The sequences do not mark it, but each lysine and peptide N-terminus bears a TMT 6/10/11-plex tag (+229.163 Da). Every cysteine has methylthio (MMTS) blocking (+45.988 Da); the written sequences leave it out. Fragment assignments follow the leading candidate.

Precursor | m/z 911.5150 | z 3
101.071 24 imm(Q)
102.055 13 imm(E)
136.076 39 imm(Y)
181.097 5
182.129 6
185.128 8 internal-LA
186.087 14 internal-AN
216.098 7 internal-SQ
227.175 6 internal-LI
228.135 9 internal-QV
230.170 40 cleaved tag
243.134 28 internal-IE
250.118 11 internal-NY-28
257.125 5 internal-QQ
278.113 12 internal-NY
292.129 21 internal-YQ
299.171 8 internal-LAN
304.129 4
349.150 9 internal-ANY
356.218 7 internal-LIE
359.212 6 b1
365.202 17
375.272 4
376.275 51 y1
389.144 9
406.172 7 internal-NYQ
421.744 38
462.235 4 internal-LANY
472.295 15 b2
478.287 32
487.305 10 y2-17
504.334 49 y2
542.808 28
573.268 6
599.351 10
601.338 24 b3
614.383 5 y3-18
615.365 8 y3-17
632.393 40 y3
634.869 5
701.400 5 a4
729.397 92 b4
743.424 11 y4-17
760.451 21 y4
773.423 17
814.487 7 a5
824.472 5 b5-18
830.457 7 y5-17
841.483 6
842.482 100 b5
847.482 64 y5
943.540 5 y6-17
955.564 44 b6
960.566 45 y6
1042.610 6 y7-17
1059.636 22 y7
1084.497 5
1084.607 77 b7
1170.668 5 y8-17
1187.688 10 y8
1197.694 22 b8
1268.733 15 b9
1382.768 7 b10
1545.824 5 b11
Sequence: EIEQLIELANYQVLSQQQK
Estimated probability: 0.99
Molecular formula: C116[13C]8H204N28[15N]2O38
Monoisotopic mass: 2731.5162 Da
Precursor error: +2.6 ppm
Share of listed intensity explained: 85%
Cleavages seen: 18 of 18
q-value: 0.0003
Observed mass: 2731.523 Da

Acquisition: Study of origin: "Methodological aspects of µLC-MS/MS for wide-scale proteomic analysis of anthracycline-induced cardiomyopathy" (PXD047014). The sample analysed here came from Oryctolagus cuniculus. Experimental condition: strain: New Zealand White; material: left ventricular myocardium; tmt channels: daunorubicin-treated and saline control, 3 animals each. Protein digestion was performed with trypsin. The mass spectrometer used was Q Exactive, with HCD as the fragmentation method.